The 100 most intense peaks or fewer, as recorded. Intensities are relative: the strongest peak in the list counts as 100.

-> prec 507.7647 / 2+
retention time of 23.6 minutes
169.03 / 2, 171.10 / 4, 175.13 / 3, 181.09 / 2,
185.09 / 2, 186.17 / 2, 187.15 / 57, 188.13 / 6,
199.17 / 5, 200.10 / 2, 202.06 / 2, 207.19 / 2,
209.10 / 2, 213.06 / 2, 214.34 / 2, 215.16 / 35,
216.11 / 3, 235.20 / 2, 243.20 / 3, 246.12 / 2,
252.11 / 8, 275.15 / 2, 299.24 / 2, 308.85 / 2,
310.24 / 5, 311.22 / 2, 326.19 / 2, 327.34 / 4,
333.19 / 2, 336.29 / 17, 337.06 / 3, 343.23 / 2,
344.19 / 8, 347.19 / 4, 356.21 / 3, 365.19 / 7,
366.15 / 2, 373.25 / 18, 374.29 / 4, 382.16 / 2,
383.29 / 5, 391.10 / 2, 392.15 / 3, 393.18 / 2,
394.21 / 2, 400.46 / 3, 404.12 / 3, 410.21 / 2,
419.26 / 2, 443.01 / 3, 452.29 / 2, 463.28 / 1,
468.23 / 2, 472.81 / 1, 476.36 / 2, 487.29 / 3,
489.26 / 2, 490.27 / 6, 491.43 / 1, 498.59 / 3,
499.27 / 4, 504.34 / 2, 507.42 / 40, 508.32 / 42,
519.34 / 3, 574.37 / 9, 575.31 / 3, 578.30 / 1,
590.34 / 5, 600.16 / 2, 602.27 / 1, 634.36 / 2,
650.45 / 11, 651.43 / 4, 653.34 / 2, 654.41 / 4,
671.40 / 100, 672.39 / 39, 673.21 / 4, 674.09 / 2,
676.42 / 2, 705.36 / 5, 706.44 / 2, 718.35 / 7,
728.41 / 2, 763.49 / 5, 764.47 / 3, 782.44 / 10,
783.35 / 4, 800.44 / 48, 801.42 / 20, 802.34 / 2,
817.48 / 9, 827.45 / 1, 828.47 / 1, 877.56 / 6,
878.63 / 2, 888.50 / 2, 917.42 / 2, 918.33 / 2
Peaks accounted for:
- 175.13: y1
- 373.25: y3
- 487.29: y4
- 574.37: y5
- 671.40: y6
- 336.29: y6++
- 800.44: y7
- 215.16: b2
- 344.19: b3
- 356.21: y3-NH3
- 653.34: y6-H2O
- 654.41: y6-NH3
- 782.44: y7-H2O
- 187.15: a2
- 374.29: y3 iso1
- 575.31: y5 iso1
- 672.39: y6 iso1
- 801.42: y7 iso1
Top candidate: TLEPSNPTR (0.99)
Calculated monoisotopic mass: 1013.5142 Da
Mass error: +0.7 ppm
Backbone bonds with an ion: 6 of 8
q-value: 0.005
Measured neutral mass: 1013.515 Da

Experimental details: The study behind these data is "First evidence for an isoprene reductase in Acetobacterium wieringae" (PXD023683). Conditions of this sample: organism: enrichment culture (Acetobacterium wieringae and Comamonas sp.); material: cells; medium: H2/bicarbonate minimal medium; treatment: no isoprene; time: 10 days. The proteins had been digested by trypsin. Instrument and fragmentation method: Orbitrap Fusion Lumos, HCD. Fragment tolerance: 0.5 m/z.